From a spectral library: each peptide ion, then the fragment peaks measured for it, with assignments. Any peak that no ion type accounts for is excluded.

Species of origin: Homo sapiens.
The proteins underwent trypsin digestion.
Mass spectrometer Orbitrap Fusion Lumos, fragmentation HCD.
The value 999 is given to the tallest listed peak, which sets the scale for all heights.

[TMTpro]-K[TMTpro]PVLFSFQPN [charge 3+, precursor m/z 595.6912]
120.081 319 imm(F)
197.128 15 internal-PV
207.112 70 internal-FS-CO
213.087 155 y2-NH3
230.113 999 y2
235.107 18 internal-FS
276.134 103 internal-FQ
305.214 38 intact tag
340.161 31 y3-H2O
341.145 19 y3-NH3
369.262 147 b1++
417.788 16 b2++
467.323 279 b3++
523.865 336 b4++
597.399 206 b5++
597.900 209 b5++ isotope
631.910 217 b6-H2O++
640.915 242 b6++
641.417 287 b6++ isotope
705.444 29 b7-H2O++
709.522 14 a1
714.449 42 b7++
737.517 105 b1
778.477 21 b8++
933.634 14 b3
934.633 15 b3 isotope
1046.724 24 b4
Estimated confidence: near certain, 99%

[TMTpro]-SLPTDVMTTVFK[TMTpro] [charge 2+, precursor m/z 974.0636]
120.081 160 imm(F)
305.215 328 intact tag
364.251 122 a1
392.247 766 b1
451.320 999 y1
477.337 120 a2
487.321 157 b2-H2O
505.331 972 b2
598.389 581 y2
697.457 325 y3
798.506 201 y4
818.459 475 b5
899.551 269 y5
917.525 180 b6
965.556 177 prec-NH3++
1129.659 201 y7
1232.655 152 b9-H2O
1442.791 173 y10
Estimated confidence: near certain, 99%

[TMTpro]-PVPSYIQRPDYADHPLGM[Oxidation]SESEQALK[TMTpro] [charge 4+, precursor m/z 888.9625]
110.071 164 imm(H)
268.165 44 internal-PLG
305.214 80 intact tag
415.200 54 internal-PLGM[Oxidation]
451.320 721 y1
473.341 63 a2
501.336 221 b2
564.404 576 y2
623.367 95 b8++
635.441 556 y3
648.668 171 b14+++
681.020 41 b15+++
681.354 82 b15+++ isotope
718.714 76 b16+++
719.048 144 b16+++ isotope
729.407 315 b10++
737.721 183 b17+++
745.486 43 y4-H2O
746.473 122 y4-NH3
763.499 249 y4
773.425 83 y12-CH4SO++
786.733 73 b18+++
787.068 137 b18+++ isotope
805.424 171 y12++
846.457 93 b12++
848.483 60 b5
858.757 81 b20+++
872.963 50 prec-CH4SO++++
884.710 112 prec-NH3++++
884.958 128 prec-NH3++++ isotope
892.542 151 y5
903.970 999 b13++
930.784 68 b22+++
931.117 140 b22+++ isotope
961.566 50 b6
963.494 89 b14-H2O++
972.499 806 b14++
979.573 300 y6
997.152 60 b24+++
1021.027 48 b15++
1077.567 42 b16++
1078.069 84 b16++ isotope
1108.616 100 y7
1195.646 145 y8
1335.705 79 y10-CH4SO
1399.703 55 y10
Estimated confidence: near certain, 99%

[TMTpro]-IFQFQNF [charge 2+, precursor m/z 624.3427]
120.081 999 imm(F)
166.086 86 y1
243.108 28 internal-QN
248.139 15 internal-FQ-CO
263.102 90 y2-NH3
276.134 161 internal-FQ
280.129 66 y2
305.214 83 intact tag
390.177 74 y3-H2O
390.303 169 a1
391.161 55 y3-NH3
418.299 769 b1
423.199 15 internal-FQF
537.372 55 a2
565.367 533 b2
665.431 135 a3
676.397 13 b3-NH3
693.425 904 b3
812.499 117 a4
840.494 203 b4
940.557 22 a5
968.552 89 b5
Estimated confidence: near certain, 99%